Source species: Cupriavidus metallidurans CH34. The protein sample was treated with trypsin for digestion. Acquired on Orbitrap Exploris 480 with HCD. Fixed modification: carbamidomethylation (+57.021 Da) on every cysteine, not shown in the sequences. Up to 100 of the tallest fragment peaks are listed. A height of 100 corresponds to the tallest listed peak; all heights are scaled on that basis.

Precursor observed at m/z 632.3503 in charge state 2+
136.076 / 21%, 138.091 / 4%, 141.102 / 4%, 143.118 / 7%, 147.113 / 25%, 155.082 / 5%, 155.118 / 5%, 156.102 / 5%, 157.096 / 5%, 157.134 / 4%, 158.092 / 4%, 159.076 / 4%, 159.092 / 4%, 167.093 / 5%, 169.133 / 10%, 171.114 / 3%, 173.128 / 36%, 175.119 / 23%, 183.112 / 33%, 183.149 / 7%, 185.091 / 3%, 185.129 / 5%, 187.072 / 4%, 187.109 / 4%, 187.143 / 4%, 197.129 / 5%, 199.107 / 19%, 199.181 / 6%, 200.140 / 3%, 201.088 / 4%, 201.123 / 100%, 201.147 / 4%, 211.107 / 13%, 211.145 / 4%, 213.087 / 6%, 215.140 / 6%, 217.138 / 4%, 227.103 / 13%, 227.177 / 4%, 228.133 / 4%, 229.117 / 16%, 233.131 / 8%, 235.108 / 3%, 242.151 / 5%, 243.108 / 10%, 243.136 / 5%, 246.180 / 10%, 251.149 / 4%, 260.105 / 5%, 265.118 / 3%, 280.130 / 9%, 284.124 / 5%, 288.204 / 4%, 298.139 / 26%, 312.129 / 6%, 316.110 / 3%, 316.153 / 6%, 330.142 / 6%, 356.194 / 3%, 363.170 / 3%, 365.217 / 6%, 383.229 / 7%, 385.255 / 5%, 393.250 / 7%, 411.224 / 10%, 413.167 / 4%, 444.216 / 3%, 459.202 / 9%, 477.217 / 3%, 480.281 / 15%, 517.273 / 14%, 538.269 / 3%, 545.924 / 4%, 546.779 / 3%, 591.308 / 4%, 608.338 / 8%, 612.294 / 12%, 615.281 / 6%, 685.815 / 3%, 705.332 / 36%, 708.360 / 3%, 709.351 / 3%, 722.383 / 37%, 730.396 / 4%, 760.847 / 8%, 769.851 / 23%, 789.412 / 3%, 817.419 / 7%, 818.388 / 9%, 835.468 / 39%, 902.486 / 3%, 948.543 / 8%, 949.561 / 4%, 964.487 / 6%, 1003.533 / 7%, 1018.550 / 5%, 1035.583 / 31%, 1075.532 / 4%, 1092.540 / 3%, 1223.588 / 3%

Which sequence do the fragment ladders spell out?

The precursor sits at m/z 632.3503 with charge 2+, so the neutral mass is 1262.686 Da.

The y series is read from the C-terminus and starts from water plus a proton (19.018):
y1 147.113: +128.095 = K
y2 246.180: +99.067 = V
y3 393.250: +147.070 = F
y4 480.281: +87.031 = S
y5 608.338: +128.057 = Q
y6 722.383: +114.045 = N
y7 835.468: +113.085 = L/I
y8 948.543: +113.075 = L/I
y9 1035.583: +87.040 = S
From the final y ion to the full peptide (MH+): 228.11 = maybe D + L/I, or E + V, or M + P; order not shown

b series from the N-terminal end, starting value H+ (1.007):
b2 229.117: +228.110 = maybe D + L/I, or E + V, or M + P; order not shown
b3 316.153: +87.036 = S

Reading, N- to C-terminus: <gap 228.110>SLLNQSFVK (unresolved stretches are given as masses). L is written for L/I.

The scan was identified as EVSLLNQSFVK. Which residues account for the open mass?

EV weighs 228.111, for the gap of 228.110.
Calculated mass 1262.687 Da; observed 1262.686 Da.

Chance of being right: 99%
What each peak is: 147.113 (y(1)), 201.123 (a(2)), 211.107 (b(2)-18), 229.117 (b(2)), 246.180 (y(2)), 298.139 (b(3)-18), 312.129 (NQS-18 internal), 316.153 (b(3)), 330.142 (NQS internal), 356.194 (LNQ internal), 393.250 (y(3)), 411.224 (b(4)-18), 480.281 (y(4)), 591.308 (y(5)-17), 608.338 (y(5)), 722.383 (y(6)), 835.468 (y(7)), 948.543 (y(8)), 1018.550 (y(9)-17), 1035.583 (y(9))